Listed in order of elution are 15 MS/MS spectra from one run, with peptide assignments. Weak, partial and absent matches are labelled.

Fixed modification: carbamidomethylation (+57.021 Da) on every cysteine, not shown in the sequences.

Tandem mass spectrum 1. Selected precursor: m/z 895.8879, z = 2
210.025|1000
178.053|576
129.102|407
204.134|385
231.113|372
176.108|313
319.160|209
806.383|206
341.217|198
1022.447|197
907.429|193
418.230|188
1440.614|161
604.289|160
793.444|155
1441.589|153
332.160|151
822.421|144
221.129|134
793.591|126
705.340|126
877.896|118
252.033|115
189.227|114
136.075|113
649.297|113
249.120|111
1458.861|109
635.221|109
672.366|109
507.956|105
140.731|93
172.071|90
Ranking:
  FTTSDDTDTTTGEVDGK picked at isotope +1 (99%)
Mods: none
Cleavages seen: 10 of 16
Precursor neutral mass: 1789.761 Da (M+1 peak)
Residues the ladder does not order: F1-T2, S4-T7, G12-E13, G16-K17
Identified fragments: 129.102 is y1-H2O, 204.134 is y2, 221.129 is a2, 231.113 is b2-H2O, 249.120 is b2, 319.160 is y3, 332.160 is b3-H2O, 418.230 is y4, 604.289 is y6, 705.340 is y7, 806.383 is y8, 907.429 is y9, 1022.447 is y10, 1440.614 is y14

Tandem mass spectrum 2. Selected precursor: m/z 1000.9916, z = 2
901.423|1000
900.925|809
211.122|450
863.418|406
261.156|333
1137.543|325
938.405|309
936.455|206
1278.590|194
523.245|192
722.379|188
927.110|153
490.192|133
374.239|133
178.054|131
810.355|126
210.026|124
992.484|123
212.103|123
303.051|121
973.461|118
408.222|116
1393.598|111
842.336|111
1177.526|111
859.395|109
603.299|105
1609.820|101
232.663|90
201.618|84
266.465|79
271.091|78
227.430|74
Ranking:
  KAPGGPVDTGEQPYNDINK picked at isotope +1 (99%)
Mods: none
Cleavages seen: 9 of 18
Precursor neutral mass: 1999.969 Da (M+1 peak)
Residues the ladder does not order: P3-V7, G10-Q12, P13-Y14, N15-D16, N18-K19
Identified fragments: 212.103 is int(PGG), 261.156 is y2, 374.239 is y3, 408.222 is int(PGGPV), 490.192 is int(PYND), 523.245 is int(PGGPVD), 603.299 is y5, 722.379 is b8, 863.418 is y7, 900.925 is y17^2+, 901.423 is y17^2+ isotope, 936.455 is y18^2+, 973.461 is y8-H2O, 992.484 is b11-NH3, 1137.543 is b12, 1177.526 is y10, 1278.590 is y11, 1393.598 is y12

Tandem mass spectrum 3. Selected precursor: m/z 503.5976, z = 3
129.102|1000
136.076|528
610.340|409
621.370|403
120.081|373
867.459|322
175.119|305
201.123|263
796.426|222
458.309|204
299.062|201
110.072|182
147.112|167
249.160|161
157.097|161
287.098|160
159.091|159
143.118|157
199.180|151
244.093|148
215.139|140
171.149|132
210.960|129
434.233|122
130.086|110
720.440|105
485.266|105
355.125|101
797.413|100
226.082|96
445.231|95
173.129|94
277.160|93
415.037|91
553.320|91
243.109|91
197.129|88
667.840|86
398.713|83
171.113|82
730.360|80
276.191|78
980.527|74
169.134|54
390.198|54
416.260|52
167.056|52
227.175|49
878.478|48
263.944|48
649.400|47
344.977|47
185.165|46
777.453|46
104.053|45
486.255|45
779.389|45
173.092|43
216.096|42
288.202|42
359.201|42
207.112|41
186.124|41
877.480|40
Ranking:
  GVQNEIAWGHQIR picked at isotope +1 (98%)
Mods: none
Cleavages seen: 8 of 12
Precursor neutral mass: 1507.771 Da (M+1 peak)
Residues the ladder does not order: G1-V2, Q3-I6
Identified fragments: 110.072 is imm. H, 129.102 is a2, 157.097 is b2, 159.091 is imm. W, 175.119 is y1, 277.160 is y4^2+, 288.202 is y2, 390.198 is y6-NH3^2+, 398.713 is y6^2+, 416.260 is y3, 434.233 is y7^2+, 553.320 is y4, 610.340 is y5, 667.840 is y11-NH3^2+, 779.389 is y6-NH3, 796.426 is y6, 867.459 is y7

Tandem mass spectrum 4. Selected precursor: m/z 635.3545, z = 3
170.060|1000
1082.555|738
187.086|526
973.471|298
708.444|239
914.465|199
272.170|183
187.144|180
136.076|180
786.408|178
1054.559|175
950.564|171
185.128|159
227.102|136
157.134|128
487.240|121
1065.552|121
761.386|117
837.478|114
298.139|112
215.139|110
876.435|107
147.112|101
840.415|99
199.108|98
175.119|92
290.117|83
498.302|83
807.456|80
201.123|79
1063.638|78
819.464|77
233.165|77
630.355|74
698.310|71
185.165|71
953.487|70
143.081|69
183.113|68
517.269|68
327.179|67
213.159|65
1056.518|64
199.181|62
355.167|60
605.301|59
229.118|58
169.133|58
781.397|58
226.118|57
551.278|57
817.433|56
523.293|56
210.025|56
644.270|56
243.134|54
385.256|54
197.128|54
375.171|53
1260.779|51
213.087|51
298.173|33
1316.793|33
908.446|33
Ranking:
  AAM[Oxidation]PEAGPVILEPIHTLK picked at isotope +1 (99%)
Mods: oxidation on M3
Cleavages seen: 10 of 17
Precursor neutral mass: 1903.042 Da (M+1 peak)
Residues the ladder does not order: P4-A6, P8-V9, P13-I14, H15-L17
Identified fragments: 143.081 is b2, 147.112 is y1, 226.118 is b3-CH4SO, 290.117 is b3, 498.302 is y4, 644.270 is b7, 708.444 is y6, 807.456 is y15^2+, 819.464 is y7-H2O, 837.478 is y7, 950.564 is y8, 1063.638 is y9, 1316.793 is y12

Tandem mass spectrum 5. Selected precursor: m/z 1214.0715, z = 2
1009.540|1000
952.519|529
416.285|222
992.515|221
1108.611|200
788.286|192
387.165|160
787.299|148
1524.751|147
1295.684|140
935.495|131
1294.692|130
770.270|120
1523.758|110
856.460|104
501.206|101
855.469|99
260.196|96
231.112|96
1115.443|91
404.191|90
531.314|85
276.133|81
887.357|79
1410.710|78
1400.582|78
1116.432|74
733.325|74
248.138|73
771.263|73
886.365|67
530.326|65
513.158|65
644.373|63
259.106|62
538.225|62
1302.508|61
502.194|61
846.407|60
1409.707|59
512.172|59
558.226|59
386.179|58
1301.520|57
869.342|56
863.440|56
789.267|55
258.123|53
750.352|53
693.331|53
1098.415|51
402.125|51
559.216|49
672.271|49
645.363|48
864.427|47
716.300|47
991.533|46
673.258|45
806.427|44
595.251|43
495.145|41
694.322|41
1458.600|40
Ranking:
  QFQN[Deamidated]GNDVNDWVGPPNNNGVIK (98%)
Mods: deamidation on N4
Precursor mass error: +1.4 ppm
Cleavages seen: 13 of 21
Precursor neutral mass: 2426.128 Da
Residues the ladder does not order: Q1-F2, N4-V8, P15-N16, G19-V20, I21-K22
Identified fragments: 248.138 is a2, 258.123 is b2-H2O, 259.106 is b2-NH3, 260.196 is y2, 276.133 is b2, 386.179 is b3-H2O, 387.165 is b3-NH3, 402.125 is int(N[Deamidated]GND), 404.191 is b3, 416.285 is y4, 501.206 is b4-H2O, 502.194 is b4-NH3, 530.326 is y5, 558.226 is b5-H2O, 559.216 is b5-NH3, 644.373 is y6, 672.271 is b6-H2O, 673.258 is b6-NH3, 787.299 is b7-H2O, 788.286 is b7-NH3, 855.469 is y8, 886.365 is b8-H2O, 887.357 is b8-NH3, 935.495 is y9-NH3, 952.519 is y9, 992.515 is y10-NH3, 1009.540 is y10, 1108.611 is y11, 1115.443 is b10-H2O, 1294.692 is y12, 1301.520 is b11-H2O, 1302.508 is b11-NH3, 1400.582 is b12-H2O, 1409.707 is y13, 1410.710 is y13 isotope, 1458.600 is b13-NH3, 1523.758 is y14, 1524.751 is y14 isotope

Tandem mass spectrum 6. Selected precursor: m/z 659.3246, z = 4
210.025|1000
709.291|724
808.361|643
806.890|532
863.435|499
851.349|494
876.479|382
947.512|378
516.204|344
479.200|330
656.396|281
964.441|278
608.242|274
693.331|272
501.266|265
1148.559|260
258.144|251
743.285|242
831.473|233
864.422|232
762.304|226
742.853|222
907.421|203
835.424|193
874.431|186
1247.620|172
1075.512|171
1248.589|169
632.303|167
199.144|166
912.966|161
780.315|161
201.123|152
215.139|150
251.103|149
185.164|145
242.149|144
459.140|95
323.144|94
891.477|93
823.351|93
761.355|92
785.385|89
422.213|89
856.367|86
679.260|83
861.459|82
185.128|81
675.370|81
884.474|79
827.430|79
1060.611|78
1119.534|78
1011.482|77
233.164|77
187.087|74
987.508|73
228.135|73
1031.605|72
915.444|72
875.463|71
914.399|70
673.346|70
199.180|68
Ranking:
  RDEDYTALVGQHVQLVVTECSGR picked at isotope +2 (99%)
Mods: only the fixed ones
Cleavages seen: 15 of 22
Precursor neutral mass: 2633.269 Da (M+2 peak)
Residues the ladder does not order: R1-D4, G10-Q11, C20-R23
Identified fragments: 185.128 is int(AL), 199.144 is int(VV), 201.123 is int(VT), 228.135 is int(VQ), 242.149 is int(QL), 323.144 is int(GQH), 422.213 is int(VGQH), 479.200 is y4, 516.204 is b4, 608.242 is y5, 679.260 is b5, 693.331 is b12^2+, 709.291 is y6, 742.853 is b13^2+, 762.304 is b6-H2O, 780.315 is b6, 785.385 is y14^2+, 806.890 is b14^2+, 808.361 is y7, 823.351 is a7, 851.349 is b7, 863.435 is b15^2+, 891.477 is y16^2+, 907.421 is y8, 912.966 is b16^2+, 964.441 is b8, 1148.559 is y10, 1247.620 is y11, 1248.589 is b11

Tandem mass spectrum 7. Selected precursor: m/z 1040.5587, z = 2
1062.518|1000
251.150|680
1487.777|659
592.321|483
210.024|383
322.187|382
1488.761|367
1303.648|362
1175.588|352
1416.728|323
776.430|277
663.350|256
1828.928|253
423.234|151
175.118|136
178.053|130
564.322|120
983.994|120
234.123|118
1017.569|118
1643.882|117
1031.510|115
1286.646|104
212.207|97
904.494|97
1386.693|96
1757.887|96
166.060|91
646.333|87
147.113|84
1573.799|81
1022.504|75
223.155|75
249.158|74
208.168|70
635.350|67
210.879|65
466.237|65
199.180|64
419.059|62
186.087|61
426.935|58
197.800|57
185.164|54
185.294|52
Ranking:
  LHANGVAIQLPIGQEDTFR picked at isotope +1 (99%)
Mods: none
Cleavages seen: 11 of 18
Precursor neutral mass: 2079.103 Da (M+1 peak)
Residues the ladder does not order: L1-H2, G5-V6, P11-D16
Identified fragments: 175.118 is y1, 186.087 is int(AN), 223.155 is a2, 251.150 is b2, 322.187 is b3, 423.234 is y3, 564.322 is a6, 592.321 is b6, 646.333 is b7-NH3, 663.350 is b7, 776.430 is b8, 904.494 is b9, 1017.569 is b10, 1062.518 is y9, 1175.588 is y10, 1286.646 is y11-NH3, 1303.648 is y11, 1416.728 is y12, 1487.777 is y13, 1643.882 is y15, 1757.887 is b17, 1828.928 is y17

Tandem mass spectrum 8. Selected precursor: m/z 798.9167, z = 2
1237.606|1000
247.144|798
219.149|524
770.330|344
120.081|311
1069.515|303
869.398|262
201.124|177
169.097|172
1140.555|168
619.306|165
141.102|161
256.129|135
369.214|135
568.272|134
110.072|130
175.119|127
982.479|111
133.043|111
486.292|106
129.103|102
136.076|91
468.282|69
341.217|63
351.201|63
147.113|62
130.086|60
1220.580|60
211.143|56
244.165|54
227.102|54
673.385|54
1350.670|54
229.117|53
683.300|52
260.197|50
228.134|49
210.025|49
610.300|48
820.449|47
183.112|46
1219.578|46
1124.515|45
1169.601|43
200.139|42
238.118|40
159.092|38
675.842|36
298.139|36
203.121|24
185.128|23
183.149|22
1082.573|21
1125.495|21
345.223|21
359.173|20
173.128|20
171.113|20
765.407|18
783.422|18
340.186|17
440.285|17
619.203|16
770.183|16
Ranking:
  VFIPASLVSDSYE[Methyl]R (85%)
Mods: methylation on E13
Precursor mass error: -0.4 ppm
Cleavages seen: 10 of 13
Precursor neutral mass: 1595.819 Da
Residues the ladder does not order: V1-F2, S11-E13
Identified fragments: 120.081 is imm. F, 136.076 is imm. Y, 141.102 is int(PA-CO), 169.097 is int(PA), 173.128 is int(SL-CO), 175.119 is y1, 183.112 is int(SL-H2O), 183.149 is int(IP-CO), 201.124 is int(SL), 211.143 is int(IP), 219.149 is a2, 238.118 is int(PAS-H2O), 247.144 is b2, 256.129 is int(PAS), 369.214 is int(IPAS), 468.282 is int(PASLV), 568.272 is y4, 610.300 is y11-H2O^2+, 619.306 is y11^2+, 675.842 is y12^2+, 683.300 is y5, 770.330 is y6, 869.398 is y7, 982.479 is y8, 1069.515 is y9, 1140.555 is y10, 1220.580 is y11-NH3, 1237.606 is y11

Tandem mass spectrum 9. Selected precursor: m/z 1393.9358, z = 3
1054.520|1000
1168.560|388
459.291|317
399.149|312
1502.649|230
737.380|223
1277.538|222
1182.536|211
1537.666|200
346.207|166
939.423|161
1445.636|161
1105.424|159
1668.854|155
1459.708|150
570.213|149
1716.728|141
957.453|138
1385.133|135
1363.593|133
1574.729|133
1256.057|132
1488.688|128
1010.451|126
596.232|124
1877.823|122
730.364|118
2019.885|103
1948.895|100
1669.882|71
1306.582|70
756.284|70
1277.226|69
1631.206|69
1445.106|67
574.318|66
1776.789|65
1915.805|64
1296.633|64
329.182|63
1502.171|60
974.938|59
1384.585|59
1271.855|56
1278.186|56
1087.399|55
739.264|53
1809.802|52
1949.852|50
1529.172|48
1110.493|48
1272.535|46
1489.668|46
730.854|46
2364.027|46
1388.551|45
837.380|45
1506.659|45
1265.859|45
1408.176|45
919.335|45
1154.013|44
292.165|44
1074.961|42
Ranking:
  ADYPEGDGNWANYN[Deamidated]TFGSAEAATSDDYKNPGYYDIQAK (60%)
  ADYPEGDGNWAN[Deamidated]YNTFGSAEAATSDDYKNPGYYDIQAK (35%)
The doubt is over which residue is modified.
Precursor neutral mass: 4178.786 Da
Identified fragments, taking the likeliest candidate: 292.165 is int(YK), 329.182 is y3-NH3, 346.207 is y3, 399.149 is int(PEGD), 459.291 is y4, 570.213 is int(PEGDGN), 574.318 is y5, 596.232 is int(PGYYD), 730.364 is y12^2+, 737.380 is y6, 919.335 is b9, 939.423 is y16^2+, 957.453 is y8, 974.938 is y17^2+, 1010.451 is y18^2+, 1054.520 is y9, 1074.961 is y19^2+, 1087.399 is b10-H2O, 1105.424 is b10, 1110.493 is y20^2+, 1154.013 is y21^2+, 1168.560 is y10, 1182.536 is y22^2+, 1256.057 is y23^2+, 1277.538 is y35^3+, 1296.633 is y11, 1306.582 is y24^2+, 1445.636 is y26^2+, 1459.708 is y12, 1502.649 is y27^2+, 1529.172 is y28-H2O^2+, 1574.729 is y13, 1631.206 is y29^2+, 1716.728 is y31^2+, 1776.789 is y15, 1877.823 is y16, 1915.805 is y35^2+, 1948.895 is y17, 2019.885 is y18, 2364.027 is y22

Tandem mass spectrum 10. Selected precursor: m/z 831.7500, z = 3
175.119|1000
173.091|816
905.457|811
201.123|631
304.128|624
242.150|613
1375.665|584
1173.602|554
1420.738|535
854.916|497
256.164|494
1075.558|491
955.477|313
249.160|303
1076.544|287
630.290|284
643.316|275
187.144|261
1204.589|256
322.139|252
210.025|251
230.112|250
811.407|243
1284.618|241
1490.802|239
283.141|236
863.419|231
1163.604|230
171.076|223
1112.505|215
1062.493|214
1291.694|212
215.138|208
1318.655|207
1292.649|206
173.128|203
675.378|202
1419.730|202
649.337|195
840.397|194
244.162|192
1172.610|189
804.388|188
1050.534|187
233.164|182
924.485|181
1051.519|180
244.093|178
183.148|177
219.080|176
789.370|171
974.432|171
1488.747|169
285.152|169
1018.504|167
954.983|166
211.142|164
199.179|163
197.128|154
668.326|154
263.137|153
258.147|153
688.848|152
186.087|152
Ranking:
  SSFYVSLGYLGNEGITEGSDLKR picked at isotope +1 (90%)
Mods: none
Cleavages seen: 11 of 22
Precursor neutral mass: 2492.228 Da (M+1 peak)
Residues the ladder does not order: S1-F3, Y4-V5, S6-L7, G8-Y9, G14-I15, T16-E17, G18-K22
Identified fragments: 175.119 is y1, 285.152 is int(LGN), 304.128 is b3-H2O, 322.139 is b3, 675.378 is y6, 854.916 is y16^2+, 905.457 is y8, 954.983 is y18^2+, 955.477 is y18^2+ isotope, 1075.558 is y10, 1204.589 is y11, 1318.655 is y12, 1375.665 is y13, 1488.747 is y14

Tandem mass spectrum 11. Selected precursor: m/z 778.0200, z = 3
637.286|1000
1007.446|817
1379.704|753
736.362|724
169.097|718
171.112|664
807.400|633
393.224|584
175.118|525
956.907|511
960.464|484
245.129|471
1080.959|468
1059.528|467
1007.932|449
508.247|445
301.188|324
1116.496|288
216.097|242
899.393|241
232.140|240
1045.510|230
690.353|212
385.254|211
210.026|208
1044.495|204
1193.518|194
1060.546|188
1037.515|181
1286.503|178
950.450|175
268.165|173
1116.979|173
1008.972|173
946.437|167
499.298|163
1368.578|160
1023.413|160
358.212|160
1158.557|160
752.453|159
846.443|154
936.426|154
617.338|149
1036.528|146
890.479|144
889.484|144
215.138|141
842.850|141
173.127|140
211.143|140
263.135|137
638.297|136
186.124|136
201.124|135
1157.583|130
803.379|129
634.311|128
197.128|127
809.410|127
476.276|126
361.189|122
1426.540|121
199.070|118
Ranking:
  VAFTDLCRDDMAEAVEDAFR picked at isotope +1 (99%)
Mods: only the fixed ones
Cleavages seen: 15 of 19
Precursor neutral mass: 2331.038 Da (M+1 peak)
Residues the ladder does not order: C7-R8, M11-A12, A18-F19
Identified fragments: 171.112 is b2, 175.118 is y1, 393.224 is y3, 508.247 is y4, 637.286 is y5, 736.362 is y6, 807.400 is y7, 842.850 is y14^2+, 899.393 is y15^2+, 936.426 is y8, 946.437 is b8-NH3, 956.907 is y16^2+, 1007.446 is y17^2+, 1080.959 is y18^2+, 1116.496 is y19^2+, 1193.518 is b10, 1368.578 is y12

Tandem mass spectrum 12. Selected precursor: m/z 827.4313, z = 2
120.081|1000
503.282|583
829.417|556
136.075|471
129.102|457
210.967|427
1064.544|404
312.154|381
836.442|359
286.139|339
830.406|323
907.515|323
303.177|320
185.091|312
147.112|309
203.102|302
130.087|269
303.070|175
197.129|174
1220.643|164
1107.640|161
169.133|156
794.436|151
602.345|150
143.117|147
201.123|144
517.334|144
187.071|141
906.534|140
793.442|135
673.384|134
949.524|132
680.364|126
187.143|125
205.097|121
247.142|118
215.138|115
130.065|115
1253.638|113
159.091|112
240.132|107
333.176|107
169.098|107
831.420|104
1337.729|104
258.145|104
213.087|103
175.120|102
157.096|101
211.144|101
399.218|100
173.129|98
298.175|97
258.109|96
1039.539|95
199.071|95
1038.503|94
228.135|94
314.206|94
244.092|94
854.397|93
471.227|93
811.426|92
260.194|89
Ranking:
  ADVFGVDLYAVGLGEK picked at isotope +1 (99%)
Mods: none
Cleavages seen: 11 of 15
Precursor neutral mass: 1652.848 Da (M+1 peak)
Residues the ladder does not order: A1-D2, G5-V6, G12-L13, G14-E15
Identified fragments: 120.081 is imm. F, 129.102 is y1-H2O, 130.087 is y1-NH3, 136.075 is imm. Y, 147.112 is y1, 187.071 is b2, 228.135 is int(AVG), 258.145 is a3, 286.139 is b3, 333.176 is y3, 503.282 is y5, 602.345 is y6, 673.384 is y7, 836.442 is y8, 949.524 is y9, 1064.544 is y10, 1220.643 is y12

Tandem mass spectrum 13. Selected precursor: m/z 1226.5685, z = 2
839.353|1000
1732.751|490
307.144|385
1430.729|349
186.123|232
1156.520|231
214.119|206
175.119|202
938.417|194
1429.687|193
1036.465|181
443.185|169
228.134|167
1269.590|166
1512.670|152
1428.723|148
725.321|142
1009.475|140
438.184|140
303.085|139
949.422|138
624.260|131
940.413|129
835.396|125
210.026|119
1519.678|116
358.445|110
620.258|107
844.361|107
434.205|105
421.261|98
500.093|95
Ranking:
  NVNDYLGYDQIFAVGGTWMCK picked at isotope +1 (99%)
Mods: only the fixed ones
Cleavages seen: 13 of 20
Precursor neutral mass: 2451.122 Da (M+1 peak)
Residues the ladder does not order: N1-V2, N3-D4, Y5-L6, G7-Y8, D9-Q10, C20-K21
Identified fragments: 186.123 is a2, 214.119 is b2, 228.134 is int(AVG), 307.144 is y2, 438.184 is y3, 443.185 is b4, 624.260 is y4, 725.321 is y5, 839.353 is y7, 938.417 is y8, 1009.475 is y9, 1156.520 is y10, 1269.590 is y11, 1512.670 is y13, 1732.751 is y15

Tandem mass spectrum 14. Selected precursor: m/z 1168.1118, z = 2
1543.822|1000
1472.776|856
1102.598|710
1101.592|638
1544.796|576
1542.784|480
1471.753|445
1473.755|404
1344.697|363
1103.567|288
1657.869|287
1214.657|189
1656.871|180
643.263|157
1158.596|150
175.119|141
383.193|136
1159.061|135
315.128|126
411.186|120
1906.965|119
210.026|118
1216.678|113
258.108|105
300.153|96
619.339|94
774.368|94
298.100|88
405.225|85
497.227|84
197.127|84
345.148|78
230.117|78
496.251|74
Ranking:
  QEGISYIAGAELPCLIVNVMR picked at isotope +2 (45%)
  QEGISYLAGAELPCLIVNVMR picked at isotope +2 (45%)
Mass alone cannot separate the I and L versions.
Precursor neutral mass: 2334.209 Da (M+2 peak)
Identified fragments, taking the likeliest candidate: 175.119 is y1, 230.117 is a2, 258.108 is b2, 298.100 is b3-NH3, 300.153 is int(EGI), 315.128 is b3, 405.225 is y3, 411.186 is b4-NH3, 497.227 is b5-H2O, 774.368 is b7-NH3, 1101.592 is y9, 1102.598 is y9 isotope, 1158.596 is parent-NH3^2+, 1214.657 is y10, 1471.753 is y13, 1542.784 is y14

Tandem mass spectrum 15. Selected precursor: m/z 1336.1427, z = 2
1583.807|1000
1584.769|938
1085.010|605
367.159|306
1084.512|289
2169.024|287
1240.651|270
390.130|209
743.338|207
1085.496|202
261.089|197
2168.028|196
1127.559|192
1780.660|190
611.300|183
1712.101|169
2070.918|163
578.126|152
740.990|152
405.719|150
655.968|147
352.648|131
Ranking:
  MEELPGPDAFPMDISAIISNFYGR picked at isotope +1 (90%)
Mods: none
Cleavages seen: 7 of 23
Precursor neutral mass: 2670.271 Da (M+1 peak)
Residues the ladder does not order: M1-E2, P5-F10, P11-D13, S15-I18, S19-R24
Identified fragments: 261.089 is b2, 367.159 is int(PGPD), 390.130 is b3, 743.338 is y6, 1084.512 is y20^2+, 1085.010 is y20^2+ isotope, 1127.559 is y10, 1240.651 is y11, 1583.807 is y14, 2168.028 is y20, 2169.024 is y20 isotope

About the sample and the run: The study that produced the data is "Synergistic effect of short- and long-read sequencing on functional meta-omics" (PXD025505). Experimental condition: organism: human gut metagenome; material: feces; clinical group: healthy; extract: protein fraction from sequential DNA/RNA/protein extraction, in-gel tryptic digest. Digestion: trypsin. Data were collected on Q Exactive HF.